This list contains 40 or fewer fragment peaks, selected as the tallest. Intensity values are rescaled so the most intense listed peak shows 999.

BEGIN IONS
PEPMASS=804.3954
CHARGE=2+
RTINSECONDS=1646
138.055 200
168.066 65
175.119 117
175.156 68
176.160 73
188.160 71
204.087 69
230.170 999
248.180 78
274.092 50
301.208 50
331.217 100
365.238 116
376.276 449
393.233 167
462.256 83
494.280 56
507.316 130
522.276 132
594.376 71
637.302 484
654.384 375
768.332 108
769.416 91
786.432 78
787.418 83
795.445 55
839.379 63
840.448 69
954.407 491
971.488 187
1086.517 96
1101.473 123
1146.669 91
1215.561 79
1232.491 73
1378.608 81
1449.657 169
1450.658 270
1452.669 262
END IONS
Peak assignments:
230.170,intact tag
365.238,a(1)
376.276,y(1)
393.233,b(1)
494.280,a(2)
507.316,y(2)
522.276,b(2)
637.302,b(3)
654.384,y(3)
769.416,y(4)
839.379,b(5)
840.448,y(5)
954.407,b(6)
971.488,y(6)
1086.517,y(7)
1101.473,b(7)
1215.561,y(8)
Leading candidate: (+229.16)-YEDMADFMK(+229.16) - high, 99%
Modified residues: a TMT 6/10/11-plex tag on the N-terminus and a TMT 6/10/11-plex tag on K9
Chemical formula: C66[13C]8H112N12[15N]2O21S2
Calculated monoisotopic mass: 1606.7777 Da
Explained intensity: 63%
Order not shown by the fragments: none

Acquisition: Sample: Gallus gallus. Experimental condition: strain: specific-pathogen-free chicken; material: bursa of Fabricius; fraction: 8. The protease here was trypsin. The instrument in this experiment was Q Exactive Plus; ions were fragmented by HCD.